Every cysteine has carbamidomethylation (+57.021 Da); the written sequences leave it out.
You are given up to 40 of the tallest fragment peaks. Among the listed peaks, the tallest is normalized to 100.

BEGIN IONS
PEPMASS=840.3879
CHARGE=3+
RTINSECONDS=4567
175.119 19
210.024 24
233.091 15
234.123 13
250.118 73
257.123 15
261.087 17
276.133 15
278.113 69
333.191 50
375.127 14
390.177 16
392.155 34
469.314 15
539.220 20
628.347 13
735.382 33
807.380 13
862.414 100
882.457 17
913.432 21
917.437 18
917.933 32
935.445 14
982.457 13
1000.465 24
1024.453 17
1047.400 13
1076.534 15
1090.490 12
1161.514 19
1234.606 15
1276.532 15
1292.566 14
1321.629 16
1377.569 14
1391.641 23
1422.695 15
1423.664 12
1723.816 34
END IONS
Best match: NYNFQQPGFTSGTGHFTAMVWK as its M+1 isotope
How sure: moderate, 70%
Other contenders: NYNFQQ[Deamidated]PGFTSGTGHFTAMVWK (very weak, 10%); NYNFQ[Deamidated]QPGFTSGTGHFTAMVWK (very weak, 10%)
Source protein: Golgi-associated plant pathogenesis-related protein 1 (GLIPR2, Q9H4G4); Location: 89-110
Marked peaks, taking the likeliest candidate:
  333.19 y2
  735.38 y6
  882.46 y7
  1076.53 y9
  1234.61 y11
  1321.63 y12
  1422.70 y13
  1723.82 y16
  862.41 y16(2+)
  278.11 b2
  392.16 b3
  539.22 b4
  917.44 y17-H2O(2+)
  917.93 y17-NH3(2+)
  261.09 b2-NH3
  375.13 b3-NH3
  250.12 a2
  257.12 internal QQ
  276.13 internal FQ
  390.18 internal NFQ

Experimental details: organism=Homo sapiens. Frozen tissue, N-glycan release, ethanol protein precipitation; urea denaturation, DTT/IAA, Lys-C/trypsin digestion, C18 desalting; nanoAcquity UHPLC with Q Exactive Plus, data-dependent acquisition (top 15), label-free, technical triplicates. Sample conditions: material: lung tissue; clinical group: lung adenocarcinoma tumor; method: nanoLC-MS/MS, Q Exactive Plus, data-dependent, label-free. Proteolysis was carried out with trypsin. Which fragmentation method? HCD.